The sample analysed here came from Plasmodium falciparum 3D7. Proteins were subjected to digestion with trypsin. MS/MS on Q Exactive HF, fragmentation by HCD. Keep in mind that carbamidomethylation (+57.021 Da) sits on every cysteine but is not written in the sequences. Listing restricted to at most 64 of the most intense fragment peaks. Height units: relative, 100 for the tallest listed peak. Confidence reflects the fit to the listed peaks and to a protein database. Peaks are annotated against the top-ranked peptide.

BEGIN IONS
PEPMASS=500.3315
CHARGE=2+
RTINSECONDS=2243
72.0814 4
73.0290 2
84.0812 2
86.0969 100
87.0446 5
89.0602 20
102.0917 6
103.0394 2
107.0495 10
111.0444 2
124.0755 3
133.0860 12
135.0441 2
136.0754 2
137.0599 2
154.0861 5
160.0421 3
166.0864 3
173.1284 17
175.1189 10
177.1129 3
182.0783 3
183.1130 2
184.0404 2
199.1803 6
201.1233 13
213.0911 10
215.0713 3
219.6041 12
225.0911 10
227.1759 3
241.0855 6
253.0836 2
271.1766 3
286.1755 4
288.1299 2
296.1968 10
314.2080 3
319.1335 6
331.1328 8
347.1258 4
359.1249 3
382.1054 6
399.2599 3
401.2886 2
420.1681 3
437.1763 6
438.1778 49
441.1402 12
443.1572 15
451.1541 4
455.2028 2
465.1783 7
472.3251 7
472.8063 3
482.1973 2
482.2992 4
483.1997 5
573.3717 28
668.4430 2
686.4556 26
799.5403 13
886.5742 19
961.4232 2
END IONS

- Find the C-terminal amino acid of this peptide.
  R, arginine.

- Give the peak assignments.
  imm(L/I) = 86.0969 | y5 = 573.3717 | y6 = 686.4556 | y8 = 886.5742 | a2 = 173.1284 | b2 = 201.1233 | y7 = 799.5403 | y1 = 175.1189 | b3-H2O = 296.1968 | y4 = 472.3251 | internal-IL-CO = 199.1803 | internal-LTA = 286.1755 | y2-NH3 = 271.1766 | internal-IL = 227.1759 | internal-ILTA = 399.2599 | b3 = 314.2080 | y3 = 401.2886 | b2-H2O = 183.1130 | y6-H2O = 668.4430

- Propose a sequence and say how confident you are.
  ISILTAILR
Match confidence: 0.99
Lower-ranked matches: none close

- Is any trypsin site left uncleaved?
  There are none.